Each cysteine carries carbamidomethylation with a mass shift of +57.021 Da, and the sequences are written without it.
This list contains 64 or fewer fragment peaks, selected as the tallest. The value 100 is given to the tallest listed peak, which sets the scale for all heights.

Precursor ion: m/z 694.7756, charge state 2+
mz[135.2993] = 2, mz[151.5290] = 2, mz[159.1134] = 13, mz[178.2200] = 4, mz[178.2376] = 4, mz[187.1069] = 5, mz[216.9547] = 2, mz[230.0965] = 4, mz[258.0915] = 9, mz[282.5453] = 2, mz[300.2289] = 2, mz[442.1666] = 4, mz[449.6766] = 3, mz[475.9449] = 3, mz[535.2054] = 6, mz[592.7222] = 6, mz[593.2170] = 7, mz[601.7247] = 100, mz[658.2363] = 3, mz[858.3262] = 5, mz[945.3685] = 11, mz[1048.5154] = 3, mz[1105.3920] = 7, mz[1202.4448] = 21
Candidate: SVPCSAESEHGND
Estimated probability: 0.99
Modifications: only the fixed ones; Intensity explained: 85%; Observed mass: 1387.537 Da; Termini: one end was not made by the enzyme; Residues the ladder does not order: S1-V2, A6-E7, S8-E9, H10-D13
Peak annotations:
- y(11)++, 601.72
- y(11), 1202.44
- a(2), 159.11
- y(9), 945.37
- int PC, 258.09
- y(11)-NH3++, 593.22
- y(10), 1105.39
- y(11)-H2O++, 592.72
- y(8), 858.33
- b(2), 187.11
- y(4), 442.17
- int PC-CO, 230.10
- y(6), 658.24

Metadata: Peptides were generated by digestion with trypsin. The mass spectrometer used was Orbitrap Fusion Lumos, with HCD as the fragmentation method.